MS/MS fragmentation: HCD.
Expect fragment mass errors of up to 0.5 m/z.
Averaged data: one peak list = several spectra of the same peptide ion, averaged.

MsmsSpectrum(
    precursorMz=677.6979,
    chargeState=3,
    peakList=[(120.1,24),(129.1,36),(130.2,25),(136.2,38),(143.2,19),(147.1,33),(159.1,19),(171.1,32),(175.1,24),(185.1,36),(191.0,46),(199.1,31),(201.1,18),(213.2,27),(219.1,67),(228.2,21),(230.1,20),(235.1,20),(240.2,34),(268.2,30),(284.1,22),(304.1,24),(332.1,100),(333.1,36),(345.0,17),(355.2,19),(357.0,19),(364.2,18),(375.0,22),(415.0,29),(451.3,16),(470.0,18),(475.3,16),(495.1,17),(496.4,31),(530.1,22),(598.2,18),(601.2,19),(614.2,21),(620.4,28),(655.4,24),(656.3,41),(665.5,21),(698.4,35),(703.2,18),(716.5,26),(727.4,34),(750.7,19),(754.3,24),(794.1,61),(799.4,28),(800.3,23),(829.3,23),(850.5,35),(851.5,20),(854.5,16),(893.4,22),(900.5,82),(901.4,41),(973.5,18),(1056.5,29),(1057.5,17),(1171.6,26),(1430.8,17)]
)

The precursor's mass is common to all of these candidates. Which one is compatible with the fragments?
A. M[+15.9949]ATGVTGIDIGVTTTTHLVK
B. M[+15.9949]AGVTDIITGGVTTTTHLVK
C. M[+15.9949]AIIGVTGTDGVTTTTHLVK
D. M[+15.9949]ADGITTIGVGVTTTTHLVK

The peptide is M[+15.9949]AIIGVTGTDGVTTTTHLVK (C). The b and y ion matches total 8 for A, 10 for B, 15 for C and 8 for D.

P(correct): 99%
Ion assignments: a1 at 120.1; y1-H2O at 129.1; y1 at 147.1; a2 at 191.0; b2 at 219.1; y2-H2O at 228.2; a3 at 304.1; b3 at 332.1; y4 at 496.4; b6 at 601.2; y13^2 at 665.5; y6 at 698.4; y16^2 at 794.1; y7 at 799.4; y17^2 at 850.5; b18^2 at 893.4; y8 at 900.5; y8 13C at 901.4; y10 at 1056.5; y10 13C at 1057.5; y11 at 1171.6; y14 at 1430.8